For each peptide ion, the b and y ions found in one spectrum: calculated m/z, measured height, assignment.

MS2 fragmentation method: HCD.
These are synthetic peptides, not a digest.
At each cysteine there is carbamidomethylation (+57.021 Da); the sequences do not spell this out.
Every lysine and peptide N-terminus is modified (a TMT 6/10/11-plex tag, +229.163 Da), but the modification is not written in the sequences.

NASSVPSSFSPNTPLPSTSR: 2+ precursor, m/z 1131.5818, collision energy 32
'175.119' '5' "y1"
'262.151' '2' "y2"
'344.213' '20' "b1"
'363.199' '2' "y3"
'415.250' '21' "b2"
'450.231' '2' "y4"
'502.282' '22' "b3"
'547.283' '21' "y5"
'589.314' '57' "b4"
'688.383' '100' "b5"
'757.420' '19' "y7"
'785.435' '1' "b6"
'787.894' '3' "y15^2"
'858.468' '5' "y8"
'872.468' '4' "b7"
'959.500' '5' "b8"
'972.511' '1' "y9"
'1069.564' '18' "y10"
'1106.568' '6' "b9"
'1156.596' '10' "y11"
'1193.600' '11' "b10"
'1303.664' '3' "y12"
'1390.696' '2' "y13"
'1404.696' '2' "b12"
'1477.728' '3' "y14"
'1505.743' '3' "b13"
'1574.781' '38' "y15"
'1673.849' '2' "y16"
'1715.880' '1' "b15"

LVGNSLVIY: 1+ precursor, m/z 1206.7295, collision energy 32
'343.254' '24' "b1"
'442.323' '25' "b2"
'499.344' '10' "b3"
'613.387' '21' "b4"
'700.419' '48' "b5"
'813.503' '82' "b6"
'912.572' '100' "b7"
'1025.656' '44' "b8"

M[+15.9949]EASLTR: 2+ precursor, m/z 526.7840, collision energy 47
'175.119' '100' "y1"
'276.167' '11' "y2"
'377.206' '3' "b1"
'389.251' '13' "y3"
'476.283' '10' "y4"
'506.248' '6' "b2"
'547.320' '38' "y5"
'577.285' '4' "b3"
'664.317' '7' "b4"
'676.362' '26' "y6"

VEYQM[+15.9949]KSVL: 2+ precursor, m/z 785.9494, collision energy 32
'231.170' '9' "y2"
'329.239' '95' "b1"
'458.281' '89' "b2"
'621.345' '33' "b3"
'627.352' '27' "b6^2"
'670.868' '52' "b7^2"
'675.460' '27' "y4"
'720.402' '100' "b8^2"
'749.403' '38' "b4"
'822.496' '9' "y5"
'896.439' '7' "b5"
'950.554' '7' "y6"
'1113.618' '11' "y7"
'1242.660' '18' "y8"

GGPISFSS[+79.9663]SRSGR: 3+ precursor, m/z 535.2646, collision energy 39
'175.119' '23' "y1"
'232.140' '4' "y2"
'238.140' '4' "y4^2"
'281.656' '43' "y5^2"
'287.192' '6' "b1"
'319.172' '16' "y3"
'344.213' '100' "b2"
'365.156' '1' "y6^2"
'441.266' '9' "b3"
'554.350' '41' "b4"
'641.382' '42' "b5"
'788.450' '4' "b6"
'875.482' '1' "b7"

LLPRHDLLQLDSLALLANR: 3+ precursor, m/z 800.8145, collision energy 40
'175.119' '71' "y1"
'289.162' '6' "y2"
'343.254' '53' "b1"
'355.250' '18' "b4^2"
'360.199' '18' "y3"
'423.779' '6' "b5^2"
'456.338' '47' "b2"
'473.283' '47' "y4"
'481.293' '94' "b6^2"
'537.835' '24' "b7^2"
'586.367' '18' "y5"
'594.377' '24' "b8^2"
'657.404' '29' "y6"
'658.406' '100' "b9^2"
'714.948' '12' "b10^2"
'770.488' '18' "y7"
'772.462' '65' "b11^2"
'815.978' '47' "b12^2"
'846.476' '6' "y15^2"
'857.520' '88' "y8"
'872.520' '24' "b13^2"
'908.038' '35' "b14^2"
'961.578' '12' "b6"
'972.547' '41' "y9"
'973.053' '12' "y17^2"
'1029.595' '12' "y18^2"
'1074.662' '6' "b7"
'1085.631' '35' "y10"
'1187.746' '12' "b8"
'1213.690' '24' "y11"
'1439.858' '24' "y13"

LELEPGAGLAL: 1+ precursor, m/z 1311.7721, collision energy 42
'203.139' '2' "y2"
'343.254' '40' "b1"
'472.297' '100' "b2"
'585.381' '19' "b3"
'714.424' '12' "b4"
'811.476' '1' "b5"
'868.498' '2' "b6"

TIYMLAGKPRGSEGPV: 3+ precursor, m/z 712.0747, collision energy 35
'215.139' '72' "y2"
'272.160' '18' "y3"
'331.218' '48' "b1"
'444.302' '37' "b2"
'606.849' '16' "y10^2"
'607.365' '49' "b3"
'642.367' '22' "y11^2"
'668.907' '100' "b8^2"
'698.909' '25' "y12^2"
'738.406' '54' "b4"
'764.429' '18' "y13^2"
'798.410' '55' "y8"
'845.961' '60' "y14^2"
'851.490' '30' "b5"
'902.503' '52' "y15^2"
'922.527' '19' "b6"
'932.032' '21' "b13^2"
'960.542' '20' "b14^2"
'979.548' '11' "b7"
'1212.690' '24' "y10"
'1283.727' '14' "y11"
'1396.811' '8' "y12"

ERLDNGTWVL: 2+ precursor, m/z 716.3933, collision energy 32
'132.102' '3' "y1"
'231.170' '14' "y2"
'359.213' '2' "b1"
'417.250' '2' "y3"
'429.238' '6' "b5^2"
'457.748' '3' "b6^2"
'508.272' '27' "b7^2"
'515.314' '3' "b2"
'601.312' '100' "b8^2"
'650.846' '93' "b9^2"
'743.425' '13' "b4"
'857.468' '2' "b5"
'914.489' '2' "b6"
'1015.537' '16' "b7"
'1201.616' '16' "b8"

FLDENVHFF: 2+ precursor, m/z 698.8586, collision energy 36
'166.086' '1' "y1"
'313.155' '5' "y2"
'377.239' '7' "b1"
'450.214' '7' "y3"
'490.323' '8' "b2"
'542.785' '5' "b7^2"
'605.350' '27' "b3"
'734.392' '28' "b4"
'848.435' '100' "b5"
'947.504' '45' "b6"

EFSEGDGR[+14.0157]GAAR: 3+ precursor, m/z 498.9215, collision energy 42
'175.119' '24' "y1"
'246.156' '2' "y2"
'301.180' '100' "y6^2"
'317.193' '3' "y3"
'358.694' '1' "y7^2"
'359.213' '18' "b1"
'374.215' '29' "y4"
'387.204' '11' "y8^2"
'495.242' '2' "y10^2"
'506.281' '12' "b2"
'568.776' '9' "y11^2"
'589.786' '1' "b9^2"
'593.313' '13' "b3"
'601.353' '1' "y6"
'625.304' '4' "b10^2"
'660.823' '4' "b11^2"
'722.356' '6' "b4"
'779.377' '4' "b5"
'894.404' '16' "b6"
'951.426' '2' "b7"

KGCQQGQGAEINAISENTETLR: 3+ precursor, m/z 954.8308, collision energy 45
'175.119' '100' "y1"
'288.203' '21' "y2"
'294.218' '5' "b1^2"
'322.728' '4' "b2^2"
'389.251' '51' "y3"
'402.744' '21' "b3^2"
'466.773' '33' "b4^2"
'518.293' '13' "y4"
'530.802' '39' "b5^2"
'559.313' '45' "b6^2"
'587.428' '32' "b1"
'619.341' '19' "y5"
'623.342' '50' "b7^2"
'644.450' '10' "b2"
'651.853' '47' "b8^2"
'687.372' '25' "b9^2"
'733.384' '21' "y6"
'751.893' '19' "b10^2"
'804.480' '11' "b3"
'862.427' '8' "y7"
'932.539' '21' "b4"
'949.458' '31' "y8"
'1060.597' '13' "b5"
'1062.543' '20' "y9"
'1117.619' '15' "b6"
'1133.580' '12' "y10"
'1245.677' '4' "b7"
'1247.623' '15' "y11"
'1302.699' '4' "b8"
'1360.707' '7' "y12"

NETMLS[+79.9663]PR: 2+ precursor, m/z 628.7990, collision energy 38
'175.119' '38' "y1"
'272.172' '100' "y2"
'344.213' '13' "b1"
'473.256' '16' "b2"
'574.303' '23' "b3"
'705.344' '32' "b4"
'818.428' '7' "b5"

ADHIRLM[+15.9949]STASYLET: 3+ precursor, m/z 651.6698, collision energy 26
'120.066' '11' "y1"
'249.108' '9' "y2"
'277.150' '2' "b3^2"
'362.192' '2' "y3"
'416.234' '6' "b2"
'635.842' '2' "b9^2"
'671.361' '11' "b10^2"
'714.877' '40' "b11^2"
'796.409' '100' "b12^2"
'852.951' '54' "b13^2"
'917.472' '13' "b14^2"